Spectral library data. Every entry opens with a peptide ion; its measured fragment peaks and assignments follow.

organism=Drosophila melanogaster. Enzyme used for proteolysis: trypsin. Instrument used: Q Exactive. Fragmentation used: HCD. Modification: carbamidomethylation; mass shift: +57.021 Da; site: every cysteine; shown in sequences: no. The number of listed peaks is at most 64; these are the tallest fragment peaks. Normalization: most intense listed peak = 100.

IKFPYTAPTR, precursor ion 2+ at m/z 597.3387
115.087 5
120.081 30 immonium F
129.102 100
130.065 4
130.087 4
133.043 4
136.076 20 immonium Y
143.082 4
147.112 8
159.077 4
171.113 3
175.087 8
175.119 14 y1
183.113 3
201.122 6
214.082 4
216.135 4
217.097 4
217.135 5
229.134 7
230.114 6
233.128 9
234.146 15
235.108 84
237.123 6
242.186 15 b2
245.129 4
257.126 4
258.161 6
261.125 5
263.102 46
265.118 6
304.165 21
311.172 3
318.146 3
326.146 6
329.182 3
333.214 6
334.140 14
344.160 5 int(PYT-H2O)
356.192 15 y3-NH3
362.173 5 int(PYT)
371.245 3 b3-H2O
373.220 7 y3
386.203 3
389.254 15 b3
394.208 4 y7-H2O++
397.184 4
404.250 8
415.195 4
427.229 3 y4-NH3
444.256 7 y4
457.237 6
475.288 4
528.283 4 y5-NH3
545.304 15 y5
562.324 9
708.367 13 y6
788.397 4 y7-NH3
789.449 8
805.421 58 y7
825.388 4
860.486 4
952.488 21 y8
Chance of being right: 0.99

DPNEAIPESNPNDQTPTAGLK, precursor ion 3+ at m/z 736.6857
129.103 31 y1-H2O
130.086 25 y1-NH3
144.848 7
147.113 25 y1
167.082 18
181.097 7 int(TP-H2O)
184.108 7 int(PN-CO)
185.093 12 a2
195.077 13 b2-H2O
199.108 28 int(TP)
212.103 53 int(PN)
213.087 18 b2
227.102 37 int(PE)
230.111 8 int(QT)
244.093 21 int(NE)
252.136 6
260.197 15 y2
296.123 15 int(PES-H2O)
297.120 9 int(NEA-H2O)
303.753 10
309.118 11 b3-H2O
310.103 13 b3-NH3
314.134 15 int(PES)
315.129 16 int(NEA)
317.218 21 y3
327.130 42 b3
327.165 10 int(QTP)
341.146 22 int(PNE)
367.162 7
388.255 18 y4
395.155 11
410.166 7
412.181 22 int(PNEA)
412.258 8
428.179 19 a4
430.157 7
438.161 19 b4-H2O
439.145 7 b4-NH3
440.251 9 int(PTAGL)
455.192 8 int(PNDQ)
456.174 42 b4
486.291 7
489.299 9 y5
499.213 6 a5
509.202 8 b5-H2O
510.184 16 b5-NH3
515.330 13
527.209 100 b5
571.299 6 y11++
571.800 10
586.357 87 y6
595.270 9
612.295 13
640.297 39 b6
687.409 26 y7
798.441 16 y8-NH3
815.463 8 y8
930.492 17 y9
987.404 17
1027.513 8 y10-NH3
1044.526 15 y10
1124.576 8
1141.592 11 y11
1142.610 9
Chance of being right: 0.99